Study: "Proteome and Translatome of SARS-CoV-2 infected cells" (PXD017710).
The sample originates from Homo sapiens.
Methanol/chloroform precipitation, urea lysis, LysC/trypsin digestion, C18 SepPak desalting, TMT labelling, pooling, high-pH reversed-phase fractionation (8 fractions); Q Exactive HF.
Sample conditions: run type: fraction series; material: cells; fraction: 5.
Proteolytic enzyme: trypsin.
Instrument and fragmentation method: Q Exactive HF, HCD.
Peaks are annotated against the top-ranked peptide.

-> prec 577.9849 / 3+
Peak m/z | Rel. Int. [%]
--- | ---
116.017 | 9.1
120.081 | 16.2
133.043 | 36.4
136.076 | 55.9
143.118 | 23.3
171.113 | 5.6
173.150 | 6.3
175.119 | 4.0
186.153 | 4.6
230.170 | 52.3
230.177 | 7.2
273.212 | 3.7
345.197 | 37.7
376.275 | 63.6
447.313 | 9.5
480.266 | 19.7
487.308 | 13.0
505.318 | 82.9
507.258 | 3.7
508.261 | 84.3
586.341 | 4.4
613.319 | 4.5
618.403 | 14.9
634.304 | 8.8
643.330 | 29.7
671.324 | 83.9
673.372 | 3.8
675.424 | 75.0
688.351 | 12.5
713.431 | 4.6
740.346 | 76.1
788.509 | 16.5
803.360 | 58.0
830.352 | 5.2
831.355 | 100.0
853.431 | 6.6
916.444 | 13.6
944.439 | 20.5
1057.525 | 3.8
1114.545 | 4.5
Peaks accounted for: y1 +K(+229.16) (376.275), y2 +E (505.318), y3 +I (618.403), y4 +G (675.424), y5 +L (788.509), b1 +(+229.16)-D (345.197), b2 +Y (508.261), b3 +Y (671.324), b4 +C(+57.02) (831.355), b5 +I (944.439), b6 +L (1057.525), b7 +G (1114.545), y2-H2O (487.308), a2 (480.266), a3 (643.330), a4 (803.360), a5 (916.444), int. LG-CO (143.118), int. LG (171.113), imm(C(cam)) (133.043), imm(Y) (136.076), whole tag (230.170)
Likeliest peptide: (+229.16)-DYYC(+57.02)ILGIEK(+229.16) (0.99)
Modifications: a TMT 6/10/11-plex tag on the N-terminus, carbamidomethylation on C4 and a TMT 6/10/11-plex tag on K10 | Calculated monoisotopic mass: 1730.9319 Da | Error: +0.6 ppm | Matched intensity: 82% | Bond coverage: 9 of 9 | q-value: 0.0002 | Source protein: DnaJ homolog subfamily B member 4 (DNAJB4, Q9UDY4) | Residues: 4-13 | Protein's organism: Homo sapiens | Stretches of unproven order: none